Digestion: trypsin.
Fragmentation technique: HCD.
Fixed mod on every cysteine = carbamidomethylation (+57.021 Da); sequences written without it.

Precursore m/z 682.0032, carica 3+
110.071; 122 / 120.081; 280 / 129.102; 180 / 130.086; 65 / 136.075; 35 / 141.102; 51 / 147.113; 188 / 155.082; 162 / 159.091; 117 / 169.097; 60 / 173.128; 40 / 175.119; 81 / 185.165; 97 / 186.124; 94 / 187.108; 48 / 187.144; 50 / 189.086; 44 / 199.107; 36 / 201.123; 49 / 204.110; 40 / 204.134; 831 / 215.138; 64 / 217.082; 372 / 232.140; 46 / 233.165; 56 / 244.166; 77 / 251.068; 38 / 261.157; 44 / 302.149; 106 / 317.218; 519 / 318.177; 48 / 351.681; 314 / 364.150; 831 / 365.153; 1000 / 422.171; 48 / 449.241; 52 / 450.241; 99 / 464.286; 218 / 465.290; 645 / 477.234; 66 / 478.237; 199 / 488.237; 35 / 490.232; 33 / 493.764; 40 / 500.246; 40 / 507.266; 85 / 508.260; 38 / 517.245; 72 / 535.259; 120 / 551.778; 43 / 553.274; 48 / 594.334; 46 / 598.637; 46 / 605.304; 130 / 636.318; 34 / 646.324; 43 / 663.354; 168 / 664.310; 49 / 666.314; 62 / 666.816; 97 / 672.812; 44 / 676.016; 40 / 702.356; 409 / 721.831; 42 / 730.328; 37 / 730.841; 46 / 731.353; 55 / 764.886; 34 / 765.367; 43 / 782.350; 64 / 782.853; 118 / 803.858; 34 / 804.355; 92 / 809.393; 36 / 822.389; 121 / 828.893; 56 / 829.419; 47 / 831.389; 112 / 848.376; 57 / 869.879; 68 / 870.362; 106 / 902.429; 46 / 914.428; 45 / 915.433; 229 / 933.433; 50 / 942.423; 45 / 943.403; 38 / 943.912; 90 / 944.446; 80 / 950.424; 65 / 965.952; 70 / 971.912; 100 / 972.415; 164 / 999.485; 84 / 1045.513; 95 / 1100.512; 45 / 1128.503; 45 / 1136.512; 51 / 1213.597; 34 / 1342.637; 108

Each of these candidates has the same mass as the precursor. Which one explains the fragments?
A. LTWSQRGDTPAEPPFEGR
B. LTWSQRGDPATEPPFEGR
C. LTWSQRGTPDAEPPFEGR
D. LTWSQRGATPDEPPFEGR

LTWSQRGDTPAEPPFEGR, labeled A. b and y ions matched to peaks: 18 for A, 15 for B, 15 for C and 14 for D.

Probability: 99%
Assignments:
120.081: immonium F
159.091: immonium W
175.119: y_1+
187.144: a_2+
215.138: b_2+
232.140: y_2+
351.681: y_6++
490.232: y_4-H2O+
500.246: y_9++
605.304: y_5+
702.356: y_6+
822.389: y_15++
829.419: b_7+
831.389: y_7+
902.429: y_8+
915.433: y_16++
944.446: b_8+
965.952: y_17++
999.485: y_9+
1045.513: b_9+
1213.597: b_11+
1342.637: b_12+